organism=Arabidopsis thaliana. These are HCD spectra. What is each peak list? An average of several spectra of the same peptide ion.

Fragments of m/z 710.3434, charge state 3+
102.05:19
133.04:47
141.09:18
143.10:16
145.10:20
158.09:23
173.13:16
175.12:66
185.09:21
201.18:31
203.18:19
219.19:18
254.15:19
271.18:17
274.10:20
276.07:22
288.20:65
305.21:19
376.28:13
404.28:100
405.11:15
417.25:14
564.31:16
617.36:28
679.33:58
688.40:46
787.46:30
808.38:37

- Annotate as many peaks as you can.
  imm(E) (102.05); imm(C(cam)) (133.04); y1-17 (158.09); y1 (175.12); y2-17 (271.18); TGD internal (274.10); C[+57.0215]D internal (276.07); y2 (288.20); tag ion (305.21); b1 (404.28); C[+57.0215]DE internal (405.11); y3 (417.25); b2 (564.31); y5 (617.36); b3 (679.33); y6 (688.40); y7 (787.46); b4 (808.38)

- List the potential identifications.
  {"[+304.2054]-VC[+57.0215]DEC[+57.0215]TTGDVATVELR": "99%"}

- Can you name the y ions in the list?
  y1, y2, y3, y5, y6 and y7.

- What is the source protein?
  3-isopropylmalate dehydratase small subunit 1 (SSU1, Q9ZW85), residues 189 to 204.

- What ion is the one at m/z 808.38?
  m/z 808.38, ion b4, the first 4 residues (VCDE), charge 1+.